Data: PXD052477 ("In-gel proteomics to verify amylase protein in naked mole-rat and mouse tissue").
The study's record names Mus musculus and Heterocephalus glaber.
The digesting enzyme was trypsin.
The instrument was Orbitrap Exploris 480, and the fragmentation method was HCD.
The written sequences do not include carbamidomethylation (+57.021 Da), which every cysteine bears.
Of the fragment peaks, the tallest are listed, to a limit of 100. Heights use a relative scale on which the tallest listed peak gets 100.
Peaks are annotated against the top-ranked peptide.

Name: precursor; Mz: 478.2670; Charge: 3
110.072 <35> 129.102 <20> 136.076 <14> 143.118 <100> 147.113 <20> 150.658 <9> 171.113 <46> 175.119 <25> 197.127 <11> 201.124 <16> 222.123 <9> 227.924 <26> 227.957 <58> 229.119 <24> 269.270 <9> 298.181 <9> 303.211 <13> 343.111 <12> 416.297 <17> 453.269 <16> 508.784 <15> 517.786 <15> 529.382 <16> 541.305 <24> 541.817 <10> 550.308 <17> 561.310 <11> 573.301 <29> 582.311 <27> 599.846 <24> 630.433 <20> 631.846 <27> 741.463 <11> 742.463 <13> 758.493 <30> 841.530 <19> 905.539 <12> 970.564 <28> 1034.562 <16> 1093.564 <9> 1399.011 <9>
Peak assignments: 175.119 y1 +R, 303.211 y2 +K, 416.297 y3 +L, 529.382 y4 +L, 630.433 y5 +T, 758.493 y6 +Q, 905.539 y7 +M(+15.99), 453.269 y7 2+, 1034.562 y8 +E, 517.786 y8 2+, 582.311 y9 2+ +E, 631.846 y10 2+ +V, 171.113 b2 +AV, 741.463 y6-NH3, 841.530 y7-CH4SO, 508.784 y8-H2O 2+, 550.308 y9-CH4SO 2+, 573.301 y9-H2O 2+, 599.846 y10-CH4SO 2+, 143.118 a2, 201.124 int(VE-CO), 229.119 int(VE)
Leading candidate: AVVEEM(+15.99)QTLLKR (secure)
PTMs: oxidation on M6 | Theoretical neutral mass: 1431.7756 Da | Precursor mass error: +2.5 ppm | Intensity explained: 61% | Backbone bonds with an ion: 10 of 11 | Order not shown by the fragments: A1-V2